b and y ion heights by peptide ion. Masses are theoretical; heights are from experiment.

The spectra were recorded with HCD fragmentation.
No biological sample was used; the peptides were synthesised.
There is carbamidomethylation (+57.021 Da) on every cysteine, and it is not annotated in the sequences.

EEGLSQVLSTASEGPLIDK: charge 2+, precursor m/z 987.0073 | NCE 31
147.11[12] "y1"
259.09[14] "b2"
262.14[47] "y2"
316.11[46] "b3"
375.22[20] "y3"
429.20[14] "b4"
516.23[8] "b5"
585.36[35] "y5"
642.38[75] "y6"
644.29[7] "b6"
743.36[19] "b7"
771.42[21] "y7"
856.44[12] "b8"
858.46[52] "y8"
929.49[38] "y9"
1030.54[50] "y10"
1117.57[100] "y11"
1230.66[100] "y12"
1329.73[41] "y13"
1457.78[10] "y14"
1544.82[22] "y15"

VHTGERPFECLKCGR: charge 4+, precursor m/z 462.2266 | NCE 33
175.12[6] "y1"
196.59[2] "y3²⁺"
232.14[8] "y2"
237.13[41] "b2"
260.64[6] "y4²⁺"
317.18[3] "y5²⁺"
338.18[3] "b3"
389.52[2] "y9³⁺"
392.17[58] "y3"
397.19[10] "y6²⁺"
441.55[3] "y10³⁺"
461.72[3] "y7²⁺"
462.74[5] "b8²⁺"
503.57[18] "y12³⁺"
520.27[37] "y4"
527.26[3] "b9²⁺"
535.25[7] "y8²⁺"
537.26[100] "y13³⁺"
582.94[15] "y14³⁺"
583.78[13] "y9²⁺"
607.27[3] "b10²⁺"
633.35[10] "y5"
661.83[3] "y10²⁺"
726.35[4] "y11²⁺"
754.86[20] "y12²⁺"
793.38[6] "y6"
805.38[12] "y13²⁺"
922.42[3] "y7"
1166.54[2] "y9"

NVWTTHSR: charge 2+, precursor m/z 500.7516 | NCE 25
175.12[2] "y1"
214.12[25] "b2"
262.15[3] "y2"
394.20[38] "y6²⁺"
399.21[4] "y3"
400.20[8] "b3"
443.73[7] "y7²⁺"
500.26[15] "y4"
501.25[100] "b4"
601.31[31] "y5"
787.38[82] "y6"

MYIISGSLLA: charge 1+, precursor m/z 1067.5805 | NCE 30
203.14[4] "y2"
295.11[100] "b2"
408.20[89] "b3"
521.28[20] "b4"
547.31[3] "y6"
608.31[11] "b5"
665.33[5] "b6"
752.36[23] "b7"
865.45[8] "b8"

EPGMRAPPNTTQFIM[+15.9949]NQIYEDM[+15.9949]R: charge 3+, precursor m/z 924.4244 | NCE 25
322.15[20] "y2"
437.18[22] "y3"
566.22[51] "y4"
571.27[10] "b5"
576.78[12] "b11²⁺"
616.26[22] "y9²⁺"
640.81[17] "b12²⁺"
642.30[17] "b6"
714.34[41] "b13²⁺"
729.29[100] "y5"
770.88[10] "b14²⁺"
836.41[10] "b8"
842.37[37] "y6"
844.40[20] "b15²⁺"
965.45[17] "b17²⁺"
970.43[22] "y7"
1021.99[37] "b18²⁺"
1084.47[49] "y8"
1103.52[15] "b19²⁺"
1152.55[10] "b11"
1225.56[10] "b21²⁺"
1231.51[54] "y9"
1280.61[22] "b12"
1344.59[10] "y10"
1427.67[17] "b13"
1491.66[12] "y11"
1540.76[10] "b14"

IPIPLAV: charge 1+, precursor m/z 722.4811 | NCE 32
189.12[6] "y2"
211.14[71] "b2"
302.21[4] "y3"
324.23[21] "b3"
399.26[100] "y4"
421.28[8] "b4"
512.34[5] "y5"
534.36[5] "b5"
605.40[7] "b6"
609.40[3] "y6"

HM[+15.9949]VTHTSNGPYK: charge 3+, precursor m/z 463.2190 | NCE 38
147.11[100] "y1"
285.10[62] "b2"
310.18[31] "y2"
311.64[26] "b5²⁺"
362.17[19] "b6²⁺"
384.17[23] "b3"
405.68[18] "b7²⁺"
407.23[44] "y3"
452.22[21] "y8²⁺"
462.70[17] "b8²⁺"
464.25[58] "y4"
485.22[40] "b4"
491.21[61] "b9²⁺"
578.29[30] "y5"
622.28[17] "b5"
665.33[64] "y6"
766.37[64] "y7"
903.43[11] "y8"
1004.48[15] "y9"

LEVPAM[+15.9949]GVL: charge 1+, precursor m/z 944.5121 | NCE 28
243.13[5] "b2"
342.20[3] "b3"
435.23[5] "y4"
439.26[1] "b4"
506.26[1] "y5"
510.29[2] "b5"
603.32[100] "y6"
657.33[6] "b6"
702.39[15] "y7"
714.35[10] "b7"
813.42[11] "b8"

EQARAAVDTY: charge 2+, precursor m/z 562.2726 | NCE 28
182.08[77] "y1"
258.11[6] "b2"
283.13[58] "y2"
314.16[2] "b6²⁺"
363.70[2] "b7²⁺"
398.16[7] "y3"
421.21[7] "b8²⁺"
471.74[15] "b9²⁺"
485.25[5] "b4"
497.22[1] "y4"
556.28[4] "b5"
627.32[21] "b6"
726.39[61] "b7"
795.40[5] "y7"
841.42[100] "b8"
866.44[17] "y8"
942.46[53] "b9"

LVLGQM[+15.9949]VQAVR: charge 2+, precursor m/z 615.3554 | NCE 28
175.12[16] "y1"
213.16[57] "b2"
274.19[4] "y2"
326.24[8] "b3"
345.22[14] "y3"
424.23[11] "y7²⁺"
452.74[13] "y8²⁺"
473.28[17] "y4"
509.28[100] "y9²⁺"
558.81[15] "y10²⁺"
572.35[14] "y5"
719.39[25] "y6"
847.45[11] "y7"
885.49[3] "b8"
904.47[69] "y8"
956.52[6] "b9"
1017.55[58] "y9"
1116.62[3] "y10"

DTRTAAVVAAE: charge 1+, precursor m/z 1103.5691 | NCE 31
373.18[5] "b3"
474.23[5] "b4"
545.27[3] "b5"
616.30[3] "b6"
715.37[4] "b7"
814.44[3] "b8"
885.48[4] "b9"
956.52[8] "b10"
988.54[100] "y10"

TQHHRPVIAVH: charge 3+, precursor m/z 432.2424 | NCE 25
156.08[65] "y1"
230.11[20] "b2"
255.15[4] "y2"
318.20[8] "y6²⁺"
326.18[3] "y3"
330.67[19] "b5²⁺"
367.17[15] "b3"
396.25[15] "y7²⁺"
428.73[4] "b7²⁺"
439.27[3] "y4"
464.78[55] "y8²⁺"
485.27[8] "b8²⁺"
504.23[4] "b4"
520.79[48] "b9²⁺"
533.31[100] "y9²⁺"
538.33[1] "y5"
570.33[34] "b10²⁺"
597.34[4] "y10²⁺"
635.39[11] "y6"
660.33[7] "b5"
791.49[2] "y7"
928.55[2] "y8"
1040.57[4] "b9"

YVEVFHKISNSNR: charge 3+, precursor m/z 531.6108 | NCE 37
175.12[90] "y1"
263.14[18] "b2"
376.19[10] "y3"
392.18[5] "b3"
409.73[4] "y7²⁺"
478.26[39] "y8²⁺"
490.24[11] "y4"
551.79[17] "y9²⁺"
552.30[13] "b9²⁺"
577.27[56] "y5"
601.33[15] "y10²⁺"
665.85[25] "y11²⁺"
690.35[100] "y6"
715.38[14] "y12²⁺"
818.45[84] "y7"
955.51[27] "y8"
1102.58[9] "y9"
1103.59[4] "b9"